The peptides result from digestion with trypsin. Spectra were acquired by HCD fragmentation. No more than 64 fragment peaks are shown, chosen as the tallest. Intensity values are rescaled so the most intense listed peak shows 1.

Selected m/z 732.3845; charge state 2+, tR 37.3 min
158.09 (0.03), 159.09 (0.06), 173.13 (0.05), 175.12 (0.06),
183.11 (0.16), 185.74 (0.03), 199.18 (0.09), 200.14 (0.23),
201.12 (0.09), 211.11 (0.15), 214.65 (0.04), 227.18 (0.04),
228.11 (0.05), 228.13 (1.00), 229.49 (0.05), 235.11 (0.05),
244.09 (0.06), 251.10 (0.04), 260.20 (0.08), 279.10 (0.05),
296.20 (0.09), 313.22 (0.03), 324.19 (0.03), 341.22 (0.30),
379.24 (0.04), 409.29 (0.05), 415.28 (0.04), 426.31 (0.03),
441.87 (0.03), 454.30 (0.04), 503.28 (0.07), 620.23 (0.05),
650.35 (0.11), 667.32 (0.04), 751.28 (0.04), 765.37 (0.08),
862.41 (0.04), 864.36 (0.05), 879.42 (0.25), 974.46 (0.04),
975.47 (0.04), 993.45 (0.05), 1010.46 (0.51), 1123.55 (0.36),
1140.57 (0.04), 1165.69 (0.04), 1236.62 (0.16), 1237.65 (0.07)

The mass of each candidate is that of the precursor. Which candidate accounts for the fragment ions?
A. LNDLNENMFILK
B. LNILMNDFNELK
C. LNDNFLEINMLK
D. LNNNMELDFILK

Candidate B, LNILMNDFNELK. Matched b and y ions per candidate: 3 for A, 11 for B, 3 for C and 3 for D.

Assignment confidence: 99%
Marked peaks: internal IL-CO at 199.18 | a2 at 200.14 | b2-NH3 at 211.11 | internal IL at 227.18 | b2 at 228.13 | internal NE at 244.09 | y2 at 260.20 | a3 at 313.22 | b3-NH3 at 324.19 | b3 at 341.22 | a4 at 426.31 | b4 at 454.30 | y4 at 503.28 | y5 at 650.35 | y11-NH3 2+ at 667.32 | y6 at 765.37 | y7-NH3 at 862.41 | y7 at 879.42 | y8-NH3 at 993.45 | y8 at 1010.46 | y9 at 1123.55 | y10 at 1236.62